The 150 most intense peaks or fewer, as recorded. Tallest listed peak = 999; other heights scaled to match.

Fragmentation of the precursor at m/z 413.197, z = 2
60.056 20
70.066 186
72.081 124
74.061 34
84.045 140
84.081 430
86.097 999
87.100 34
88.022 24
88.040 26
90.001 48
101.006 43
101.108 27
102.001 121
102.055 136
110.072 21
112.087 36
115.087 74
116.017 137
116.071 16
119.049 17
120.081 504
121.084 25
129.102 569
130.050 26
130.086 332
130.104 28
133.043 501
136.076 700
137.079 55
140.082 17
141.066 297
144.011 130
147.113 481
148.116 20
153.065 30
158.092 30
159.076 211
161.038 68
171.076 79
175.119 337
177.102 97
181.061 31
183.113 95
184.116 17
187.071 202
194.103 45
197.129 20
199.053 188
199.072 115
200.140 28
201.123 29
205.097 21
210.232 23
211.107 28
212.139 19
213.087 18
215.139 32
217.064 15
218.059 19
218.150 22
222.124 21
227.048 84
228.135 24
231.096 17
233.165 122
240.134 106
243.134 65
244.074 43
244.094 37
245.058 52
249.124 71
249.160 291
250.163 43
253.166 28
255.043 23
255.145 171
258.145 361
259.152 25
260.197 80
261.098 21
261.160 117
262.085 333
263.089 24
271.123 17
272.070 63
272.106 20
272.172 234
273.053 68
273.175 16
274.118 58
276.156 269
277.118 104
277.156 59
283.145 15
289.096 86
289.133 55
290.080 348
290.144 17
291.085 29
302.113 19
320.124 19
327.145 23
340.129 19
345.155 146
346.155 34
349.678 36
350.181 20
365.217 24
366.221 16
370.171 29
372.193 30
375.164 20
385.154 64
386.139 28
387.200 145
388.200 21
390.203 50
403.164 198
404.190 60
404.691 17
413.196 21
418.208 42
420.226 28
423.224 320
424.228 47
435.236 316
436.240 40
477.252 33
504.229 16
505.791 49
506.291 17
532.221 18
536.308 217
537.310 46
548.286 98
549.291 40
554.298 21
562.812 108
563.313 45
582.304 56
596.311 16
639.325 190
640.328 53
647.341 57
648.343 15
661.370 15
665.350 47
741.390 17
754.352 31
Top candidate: ADGFYPR [secure, 99%]
Formula: C38H52N10O11
Theoretical neutral mass: 824.3817 Da
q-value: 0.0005
Neutral mass: 824.379 Da
Order not shown by the fragments: none
Ion assignments:
  136.076 imm(Y)
  120.081 imm(F)
  175.119 y1
  435.236 y3
  272.172 y2
  159.076 a2
  187.071 b2
  639.325 y5
  70.066 imm(P)
  255.145 y2-NH3
  404.190 parent-H2O²⁺
  582.304 y4
  137.079 imm(Y) 13C
  640.328 y5 13C
  418.208 y3-NH3
  436.240 y3 13C
  244.094 b3
  112.087 imm(R-NH3)
  754.352 y6
  158.092 y1-NH3
  88.040 imm(D)
  121.084 imm(F) 13C
  413.196 parent²⁺
  320.124 int DGF
  404.691 parent-H2O²⁺ 13C
  273.175 y2 13C
  283.145 y4-NH3²⁺

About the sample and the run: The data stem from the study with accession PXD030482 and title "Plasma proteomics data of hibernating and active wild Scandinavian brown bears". Sample source (organism): Ursus arctos arctos. Experimental condition: material: blood plasma (EDTA); extract: 50K MWCO filter permeate. Digestion protease: trypsin. The mass spectrometer used was Q Exactive HF, with HCD as the fragmentation method.